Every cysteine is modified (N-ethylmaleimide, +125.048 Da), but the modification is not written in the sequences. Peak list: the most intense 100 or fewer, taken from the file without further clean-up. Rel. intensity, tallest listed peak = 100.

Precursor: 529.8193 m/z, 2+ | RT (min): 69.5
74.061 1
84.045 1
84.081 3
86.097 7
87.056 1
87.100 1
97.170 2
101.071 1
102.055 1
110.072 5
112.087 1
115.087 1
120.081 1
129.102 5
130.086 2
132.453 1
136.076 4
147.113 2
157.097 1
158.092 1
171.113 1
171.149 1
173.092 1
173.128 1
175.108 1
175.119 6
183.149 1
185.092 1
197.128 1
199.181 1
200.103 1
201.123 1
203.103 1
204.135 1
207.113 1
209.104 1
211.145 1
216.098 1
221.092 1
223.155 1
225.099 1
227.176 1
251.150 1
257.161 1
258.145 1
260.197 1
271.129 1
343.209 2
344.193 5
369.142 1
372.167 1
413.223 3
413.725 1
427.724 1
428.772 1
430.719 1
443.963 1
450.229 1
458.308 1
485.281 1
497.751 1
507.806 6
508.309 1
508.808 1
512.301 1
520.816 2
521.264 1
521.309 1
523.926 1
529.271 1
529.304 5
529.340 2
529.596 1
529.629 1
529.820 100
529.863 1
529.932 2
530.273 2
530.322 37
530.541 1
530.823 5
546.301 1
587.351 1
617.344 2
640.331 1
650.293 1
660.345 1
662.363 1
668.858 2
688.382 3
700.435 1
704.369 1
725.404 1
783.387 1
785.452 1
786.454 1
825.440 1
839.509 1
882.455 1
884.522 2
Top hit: TTRIEAIVR
Assignment confidence: 99%
Not ruled out: none in contention
Mods: none
Chemical formula: C45H83N15O14
Calculated mass: 1057.6244 Da
Precursor error: -0.3 ppm
Intensity explained: 49%
Bonds covered: 6 of 8
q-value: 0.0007
Source protein: Nuclear pore membrane glycoprotein 210 (Gp210, A1Z6H7)
Protein positions: 980-988
Taxon: Drosophila melanogaster
Measured neutral mass: 1057.624 Da
Residues whose order the peaks leave open: A6-I7
Interpreted peaks: a1 at 74.061 | imm. E-H2O at 84.045 | imm. L/I at 86.097 | imm. L/I iso1 at 87.100 | imm. E at 102.055 | imm. R-NH3 at 112.087 | y1-NH3 at 158.092 | a2 at 175.108 | y1 at 175.119 | b2-H2O at 185.092 | b2 at 203.103 | y2-NH3 at 257.161 | y7++ at 428.772 | y4 at 458.308 | parent-H2O++ at 520.816 | parent-NH3++ at 521.309 | parent++ at 529.820 | y5 at 587.351 | y6 at 700.435 | b7 at 785.452 | b7 iso1 at 786.454 | y7-NH3 at 839.509 | b8 at 884.522

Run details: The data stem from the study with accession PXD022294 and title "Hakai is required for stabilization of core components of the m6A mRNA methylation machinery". Sampled organism(s): Drosophila melanogaster. The digestion used trypsin. The spectra come from Q Exactive Plus, and fragmentation was by HCD.